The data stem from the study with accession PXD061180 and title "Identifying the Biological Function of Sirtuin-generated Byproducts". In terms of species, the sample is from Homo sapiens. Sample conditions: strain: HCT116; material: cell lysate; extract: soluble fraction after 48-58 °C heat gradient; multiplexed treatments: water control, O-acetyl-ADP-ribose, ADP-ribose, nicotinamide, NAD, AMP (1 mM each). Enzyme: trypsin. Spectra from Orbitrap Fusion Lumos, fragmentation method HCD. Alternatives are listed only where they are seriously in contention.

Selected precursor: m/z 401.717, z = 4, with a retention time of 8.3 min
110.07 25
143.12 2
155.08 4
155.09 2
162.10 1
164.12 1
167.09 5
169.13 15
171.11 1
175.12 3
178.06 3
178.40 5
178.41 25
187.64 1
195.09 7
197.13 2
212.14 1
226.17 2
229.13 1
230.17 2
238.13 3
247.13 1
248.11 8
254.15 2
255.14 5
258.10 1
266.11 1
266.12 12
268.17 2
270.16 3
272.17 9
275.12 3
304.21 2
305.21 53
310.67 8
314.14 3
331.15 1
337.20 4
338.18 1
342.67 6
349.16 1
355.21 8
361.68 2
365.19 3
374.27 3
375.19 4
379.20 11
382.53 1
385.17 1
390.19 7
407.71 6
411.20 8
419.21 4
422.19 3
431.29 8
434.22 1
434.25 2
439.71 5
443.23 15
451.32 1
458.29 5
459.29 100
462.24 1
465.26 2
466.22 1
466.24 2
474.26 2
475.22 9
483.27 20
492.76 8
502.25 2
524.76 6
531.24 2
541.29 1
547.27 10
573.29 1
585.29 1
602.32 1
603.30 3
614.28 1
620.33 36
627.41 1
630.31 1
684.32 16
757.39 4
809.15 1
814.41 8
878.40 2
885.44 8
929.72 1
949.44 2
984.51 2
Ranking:
1. (tmtpro)-PGPVAGHHQM(ox)PR | 99%
PTMs: a TMTpro tag on the N-terminus and oxidation on M10
Share of listed intensity explained: 73%
Bond coverage: 10 of 11
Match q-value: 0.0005
Source protein: Protein transport protein Sec31A (SEC31A, O94979)
Taxon: Homo sapiens
Assignments: 110.07 = imm. H | 175.12 = y1 | 254.15 = GPV internal | 255.14 = y2-NH3 | 266.12 = AGH internal | 268.17 = PVA internal | 272.17 = y2 | 305.21 = intact tag | 310.67 = y5-CH4SO++ | 342.67 = y5++ | 355.21 = y3-CH4SO | 365.19 = VAGH internal | 374.27 = a1 | 379.20 = y6-CH4SO++ | 382.53 = y10+++ | 407.71 = y7-CH4SO++ | 411.20 = y6++ | 419.21 = y3 | 431.29 = a2 | 439.71 = y7++ | 443.23 = y8-CH4SO++ | 459.29 = b2 | 462.24 = PVAGH internal | 475.22 = y8++ | 483.27 = y4-CH4SO | 492.76 = y9-CH4SO++ | 524.76 = y9++ | 541.29 = y10-CH4SO++ | 547.27 = y4 | 573.29 = y10++ | 620.33 = y5-CH4SO | 684.32 = y5 | 757.39 = y6-CH4SO | 814.41 = y7-CH4SO | 878.40 = y7 | 885.44 = y8-CH4SO | 949.44 = y8 | 984.51 = y9-CH4SO